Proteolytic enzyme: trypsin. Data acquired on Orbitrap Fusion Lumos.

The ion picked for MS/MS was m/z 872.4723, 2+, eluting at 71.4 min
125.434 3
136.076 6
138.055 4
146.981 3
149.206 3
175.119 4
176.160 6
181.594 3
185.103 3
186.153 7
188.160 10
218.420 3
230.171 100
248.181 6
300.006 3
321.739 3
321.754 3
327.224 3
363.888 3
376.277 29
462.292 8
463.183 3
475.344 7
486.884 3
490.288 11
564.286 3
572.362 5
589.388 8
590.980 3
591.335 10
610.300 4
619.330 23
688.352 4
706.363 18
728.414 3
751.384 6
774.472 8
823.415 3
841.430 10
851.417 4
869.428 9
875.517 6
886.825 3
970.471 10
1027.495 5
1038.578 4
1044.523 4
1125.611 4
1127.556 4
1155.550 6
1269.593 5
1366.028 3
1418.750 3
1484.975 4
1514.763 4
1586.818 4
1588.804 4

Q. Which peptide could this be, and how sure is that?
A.
1. [+229.1629]-PYESYTGQNVK[+229.1629] | 0.99

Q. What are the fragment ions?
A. 376.277 y1, 475.344 y2, 589.388 y3, 774.472 y5, 875.517 y6, 1038.578 y7, 1125.611 y8, 327.224 b1, 490.288 b2, 619.330 b3, 706.363 b4, 869.428 b5, 970.471 b6, 1027.495 b7, 1155.550 b8, 1269.593 b9, 572.362 y3-NH3, 688.352 b4-H2O, 851.417 b5-H2O, 462.292 a2, 591.335 a3, 841.430 a5, 1127.556 a8, 136.076 immonium Y, 230.171 intact tag

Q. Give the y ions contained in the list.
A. y1, y2, y3, y5, y6, y7 and y8.

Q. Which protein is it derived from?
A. Vacuolar protein sorting-associated protein 26B (Vps26b, Q8C0E2), residues 115 to 125.